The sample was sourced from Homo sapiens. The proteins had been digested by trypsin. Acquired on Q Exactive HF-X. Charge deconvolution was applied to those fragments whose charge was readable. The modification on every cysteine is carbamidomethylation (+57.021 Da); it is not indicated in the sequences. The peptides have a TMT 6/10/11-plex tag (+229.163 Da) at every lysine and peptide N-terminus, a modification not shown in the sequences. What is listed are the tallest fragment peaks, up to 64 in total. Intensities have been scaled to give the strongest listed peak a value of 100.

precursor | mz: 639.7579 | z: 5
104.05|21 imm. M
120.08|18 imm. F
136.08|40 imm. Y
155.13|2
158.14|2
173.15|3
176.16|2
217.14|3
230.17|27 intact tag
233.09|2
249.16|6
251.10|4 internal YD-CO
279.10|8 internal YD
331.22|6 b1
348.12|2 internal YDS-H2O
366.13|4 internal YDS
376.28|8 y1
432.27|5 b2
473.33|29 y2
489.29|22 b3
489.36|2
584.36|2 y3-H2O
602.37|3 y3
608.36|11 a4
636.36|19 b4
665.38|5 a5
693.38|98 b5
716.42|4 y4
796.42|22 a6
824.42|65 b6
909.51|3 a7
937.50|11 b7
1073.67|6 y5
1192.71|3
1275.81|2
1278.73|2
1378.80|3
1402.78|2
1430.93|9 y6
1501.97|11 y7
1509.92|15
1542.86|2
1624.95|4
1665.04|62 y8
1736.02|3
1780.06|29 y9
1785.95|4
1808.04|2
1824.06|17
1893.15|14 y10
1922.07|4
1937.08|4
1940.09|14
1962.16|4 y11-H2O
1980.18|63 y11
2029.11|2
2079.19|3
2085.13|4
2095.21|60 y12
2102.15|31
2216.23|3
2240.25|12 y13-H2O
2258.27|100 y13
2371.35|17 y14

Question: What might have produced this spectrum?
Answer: TTGFGMIYDSLDYAKKNEPK (confidence 0.99)

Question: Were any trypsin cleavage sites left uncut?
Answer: The count is 2, after K15 and K16.

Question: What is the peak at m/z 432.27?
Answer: mz=432.27; ion=b2; description=the first 2 residues (TT), charge 1+

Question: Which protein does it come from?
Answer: Small ribosomal subunit protein eS24 (RPS24, P62847), residues 69 to 88.

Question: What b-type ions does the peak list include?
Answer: b1, b2, b3, b4, b5, b6 and b7.